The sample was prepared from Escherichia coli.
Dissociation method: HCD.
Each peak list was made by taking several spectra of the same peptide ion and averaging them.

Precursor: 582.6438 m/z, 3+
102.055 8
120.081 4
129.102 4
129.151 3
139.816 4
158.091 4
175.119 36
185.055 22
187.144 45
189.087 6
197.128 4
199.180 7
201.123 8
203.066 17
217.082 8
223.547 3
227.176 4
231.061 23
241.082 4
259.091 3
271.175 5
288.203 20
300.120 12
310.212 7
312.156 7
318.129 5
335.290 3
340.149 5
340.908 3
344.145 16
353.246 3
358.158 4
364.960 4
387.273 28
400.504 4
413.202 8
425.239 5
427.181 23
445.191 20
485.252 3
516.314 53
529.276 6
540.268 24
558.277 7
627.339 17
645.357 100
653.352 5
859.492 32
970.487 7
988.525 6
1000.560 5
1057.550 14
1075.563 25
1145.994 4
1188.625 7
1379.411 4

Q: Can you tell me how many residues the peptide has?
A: A total of 15 residues.

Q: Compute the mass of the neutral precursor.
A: Taking the proton mass 1.00728 off the m/z and then multiplying by 3 gives 1744.910 Da.

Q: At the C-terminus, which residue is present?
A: Arginine, symbol R.

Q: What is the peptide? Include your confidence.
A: DDLTLLSETLEEVLR
Certainty: very strong, 99%

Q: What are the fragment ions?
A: 175.119 -> y1; 288.203 -> y2; 387.273 -> y3; 516.314 -> y4; 645.357 -> y5; 859.492 -> y7; 988.525 -> y8; 1075.563 -> y9; 231.061 -> b2; 344.145 -> b3; 445.191 -> b4; 558.277 -> b5; 158.091 -> y1-NH3; 271.175 -> y2-NH3; 627.339 -> y5-H2O; 1057.550 -> y9-H2O; 529.276 -> y9-H2O²⁺; 427.181 -> b4-H2O; 540.268 -> b5-H2O; 653.352 -> b6-H2O; 203.066 -> a2; 189.087 -> SE-CO internal; 199.180 -> LL-CO internal; 201.123 -> LS internal; 217.082 -> SE internal; 227.176 -> LL internal; 241.082 -> EE-H2O internal; 259.091 -> EE internal; 300.120 -> SET-H2O internal; 318.129 -> SET internal; 340.149 -> EEV-H2O internal; 358.158 -> EEV internal; 102.055 -> imm. E